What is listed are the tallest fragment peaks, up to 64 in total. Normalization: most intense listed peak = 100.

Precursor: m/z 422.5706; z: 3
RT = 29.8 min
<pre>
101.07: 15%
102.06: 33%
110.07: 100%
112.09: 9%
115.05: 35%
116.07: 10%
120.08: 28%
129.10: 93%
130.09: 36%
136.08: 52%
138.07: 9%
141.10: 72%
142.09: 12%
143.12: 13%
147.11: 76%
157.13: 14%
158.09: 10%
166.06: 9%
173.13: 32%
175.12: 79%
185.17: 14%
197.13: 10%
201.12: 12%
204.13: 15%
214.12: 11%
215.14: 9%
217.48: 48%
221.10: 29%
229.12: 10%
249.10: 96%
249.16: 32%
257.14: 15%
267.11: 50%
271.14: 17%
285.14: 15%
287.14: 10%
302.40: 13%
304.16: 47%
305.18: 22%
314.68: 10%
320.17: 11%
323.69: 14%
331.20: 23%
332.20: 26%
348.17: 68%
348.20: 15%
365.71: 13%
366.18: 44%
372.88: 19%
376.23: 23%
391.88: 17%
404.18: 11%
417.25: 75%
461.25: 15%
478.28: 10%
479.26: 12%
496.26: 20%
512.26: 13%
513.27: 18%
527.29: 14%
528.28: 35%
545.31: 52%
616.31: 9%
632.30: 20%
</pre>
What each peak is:
- 175.12: y1
- 304.16: y2
- 417.25: y3
- 545.31: y4
- 267.11: b2
- 366.18: b3
- 479.26: b4
- 158.09: y1-17
- 287.14: y2-17
- 527.29: y4-18
- 528.28: y4-17
- 249.10: b2-18
- 348.17: b3-18
- 461.25: b4-18
- 102.06: a1
- 101.07: imm Q
- 110.07: imm H
- 112.09: imm R-17
Peptide call: EHVLK(+114.04)QLER 99%
Theoretical neutral mass: 1264.6888 Da; Precursor error: +0.9 ppm; Share of listed intensity explained: 42%; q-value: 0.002; Protein: DDB1- and CUL4-associated factor 15 (DCAF15, Q66K64); Location: 34-42; Organism: Homo sapiens; Precursor neutral mass: 1264.690 Da; Stretches of unproven order: E1-H2

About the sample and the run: The biological source of the sample is Homo sapiens. Protease: trypsin. Peptides were fragmented with HCD and the spectra were recorded on Q Exactive.